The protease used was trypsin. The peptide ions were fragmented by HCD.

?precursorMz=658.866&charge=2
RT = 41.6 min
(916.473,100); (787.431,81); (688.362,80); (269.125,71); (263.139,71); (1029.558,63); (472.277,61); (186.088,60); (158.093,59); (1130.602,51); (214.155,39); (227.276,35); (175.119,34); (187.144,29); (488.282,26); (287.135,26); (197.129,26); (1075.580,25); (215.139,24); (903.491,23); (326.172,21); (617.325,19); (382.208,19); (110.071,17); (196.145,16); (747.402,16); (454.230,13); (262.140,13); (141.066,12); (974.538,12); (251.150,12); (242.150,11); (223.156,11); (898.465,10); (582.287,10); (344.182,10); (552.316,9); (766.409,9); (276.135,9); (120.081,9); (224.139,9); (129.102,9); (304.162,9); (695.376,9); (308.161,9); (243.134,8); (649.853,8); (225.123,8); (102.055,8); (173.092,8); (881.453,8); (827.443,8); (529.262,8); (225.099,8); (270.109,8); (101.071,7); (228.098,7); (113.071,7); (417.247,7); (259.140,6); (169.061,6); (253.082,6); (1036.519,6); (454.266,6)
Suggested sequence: QLTAGVFQPLDK (99%)
Molecular formula: C60H97N15O18
Theoretical neutral mass: 1315.7136 Da
Matched intensity: 21%
Order taken from the database: Q1-L2, G5-V6, F7-Q8, P9-L10, D11-K12
Fragment assignments: 262.140 = y(2); 472.277 = y(4); 747.402 = y(6); 903.491 = y(8); 974.538 = y(9); 1075.580 = y(10); 242.150 = b(2); 129.102 = y(1)-H2O; 454.266 = y(4)-H2O; 224.139 = b(2)-H2O; 225.123 = b(2)-NH3; 326.172 = b(3)-NH3; 454.230 = b(5)-NH3; 552.316 = b(6)-H2O; 827.443 = b(8)-H2O; 101.071 = a(1); 214.155 = a(2); 120.081 = F immonium